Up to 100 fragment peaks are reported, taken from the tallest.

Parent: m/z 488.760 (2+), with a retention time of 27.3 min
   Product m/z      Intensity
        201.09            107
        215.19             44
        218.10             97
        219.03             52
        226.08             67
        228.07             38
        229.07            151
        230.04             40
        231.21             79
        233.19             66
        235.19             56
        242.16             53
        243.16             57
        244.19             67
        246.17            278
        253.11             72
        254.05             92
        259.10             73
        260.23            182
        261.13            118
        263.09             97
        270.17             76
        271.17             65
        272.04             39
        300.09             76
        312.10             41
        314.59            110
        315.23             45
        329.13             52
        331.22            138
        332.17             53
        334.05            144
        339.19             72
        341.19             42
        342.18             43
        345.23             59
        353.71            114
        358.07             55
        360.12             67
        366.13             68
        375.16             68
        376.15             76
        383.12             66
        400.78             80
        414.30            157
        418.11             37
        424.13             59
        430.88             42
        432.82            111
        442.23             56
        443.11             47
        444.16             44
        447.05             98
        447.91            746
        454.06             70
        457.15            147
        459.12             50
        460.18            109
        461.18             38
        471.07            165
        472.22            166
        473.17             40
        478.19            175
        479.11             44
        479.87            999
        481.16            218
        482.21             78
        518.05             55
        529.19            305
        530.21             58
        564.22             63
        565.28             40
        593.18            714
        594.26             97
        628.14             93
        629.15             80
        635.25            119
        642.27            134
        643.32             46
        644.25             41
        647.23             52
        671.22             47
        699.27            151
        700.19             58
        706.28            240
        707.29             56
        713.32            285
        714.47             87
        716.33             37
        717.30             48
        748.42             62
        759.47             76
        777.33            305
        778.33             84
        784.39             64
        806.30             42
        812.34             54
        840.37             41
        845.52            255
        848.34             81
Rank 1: QAALDM(ox)ALK
Match confidence: 0.99
Mods: oxidation on M6
Molecular formula: C41H73N11O14S
Calculated mass: 975.5059 Da
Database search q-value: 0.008
From protein: Protein RecA (recA, P16971)
Organism: Bacillus subtilis
Order taken from the database: L8-K9
Peak identities: 242.16 [y2-H2O]; 253.11 [b3-H2O]; 254.05 [b3-NH3]; 260.23 [y2]; 331.22 [y3]; 353.71 [y6²⁺]; 366.13 [b4-H2O]; 478.19 [y4]; 479.11 [y4 iso1]; 479.87 [precursor-H2O²⁺]; 481.16 [b5-H2O]; 593.18 [y5]; 594.26 [y5 iso1]; 628.14 [b6-H2O]; 699.27 [b7-H2O]; 706.28 [y6]; 707.29 [y6 iso1]; 717.30 [b7]; 777.33 [y7]; 778.33 [y7 iso1]; 812.34 [b8-H2O]; 848.34 [y8]

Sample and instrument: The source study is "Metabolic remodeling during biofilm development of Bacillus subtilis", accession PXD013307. Sample from Bacillus subtilis subsp. subtilis NCIB 3610 = ATCC 6051 = DSM 10. Recorded for this sample: strain: NCIB 3610; material: pellicle biofilm cells; time: 32 h. Digestion: trypsin. Peptides were fragmented with HCD. Low-resolution MS/MS; allow 0.5 m/z on fragment masses.